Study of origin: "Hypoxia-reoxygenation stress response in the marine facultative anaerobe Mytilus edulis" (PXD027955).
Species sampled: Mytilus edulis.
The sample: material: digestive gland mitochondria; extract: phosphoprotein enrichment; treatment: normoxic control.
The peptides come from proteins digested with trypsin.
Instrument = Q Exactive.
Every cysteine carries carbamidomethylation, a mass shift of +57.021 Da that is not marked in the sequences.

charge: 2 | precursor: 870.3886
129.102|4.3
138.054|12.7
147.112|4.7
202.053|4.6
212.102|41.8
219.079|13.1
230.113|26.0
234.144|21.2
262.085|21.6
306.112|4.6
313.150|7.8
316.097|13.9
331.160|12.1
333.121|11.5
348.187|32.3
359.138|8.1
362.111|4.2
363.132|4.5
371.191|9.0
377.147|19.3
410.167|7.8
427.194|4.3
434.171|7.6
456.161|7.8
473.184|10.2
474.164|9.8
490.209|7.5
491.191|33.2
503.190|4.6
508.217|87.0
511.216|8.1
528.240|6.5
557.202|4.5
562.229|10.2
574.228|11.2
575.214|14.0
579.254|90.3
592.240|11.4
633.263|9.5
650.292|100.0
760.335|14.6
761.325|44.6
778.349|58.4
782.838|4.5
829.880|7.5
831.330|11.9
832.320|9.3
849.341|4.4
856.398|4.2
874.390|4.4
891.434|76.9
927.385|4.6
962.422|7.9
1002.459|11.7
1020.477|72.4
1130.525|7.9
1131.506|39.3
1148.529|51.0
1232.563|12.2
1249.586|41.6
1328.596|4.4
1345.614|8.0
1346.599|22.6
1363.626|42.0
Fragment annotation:
* 147.11 = y1
* 234.14 = y2
* 348.19 = y3
* 508.22 = y4
* 579.25 = y5
* 650.29 = y6
* 778.35 = y7
* 891.43 = y8
* 1020.48 = y9
* 1148.53 = y10
* 1249.59 = y11
* 1363.63 = y12
* 230.11 = b3
* 377.15 = b4
* 491.19 = b5
* 592.24 = b6
* 849.34 = b8
* 962.42 = b9
* 1232.56 = b12
* 129.10 = y1-H2O
* 331.16 = y3-NH3
* 490.21 = y4-H2O
* 562.23 = y5-NH3
* 633.26 = y6-NH3
* 760.34 = y7-H2O
* 761.33 = y7-NH3
* 1002.46 = y9-H2O
* 1130.53 = y10-H2O
* 1131.51 = y10-NH3
* 1345.61 = y12-H2O
* 1346.60 = y12-NH3
* 782.84 = y14-NH3++
* 212.10 = b3-H2O
* 313.15 = b4-CH4SO
* 359.14 = b4-H2O
* 427.19 = b5-CH4SO
* 473.18 = b5-H2O
* 474.16 = b5-NH3
* 528.24 = b6-CH4SO
* 574.23 = b6-H2O
* 575.21 = b6-NH3
* 831.33 = b8-H2O
* 832.32 = b8-NH3
* 1328.60 = b13-CH4SO
* 219.08 = internal AM(+15.99)
* 262.09 = internal M(+15.99)N
* 306.11 = internal SAM(+15.99)
* 333.12 = internal AM(+15.99)N
* 362.11 = internal CNS
* 363.13 = internal M(+15.99)NT
* 371.19 = internal QEL
* 434.17 = internal AM(+15.99)NT
Proposed peptide: ASAM(+15.99)NTQELQAACNSK, probability 99%
Chemical formula: C67H114N22O28S2 | Error: +0.7 ppm | Intensity explained: 93% | Protein match: TNFSF10 (MEDL_10422, A0A8S3QM36) | Location: 134-149 | Order taken from the database: A1-A3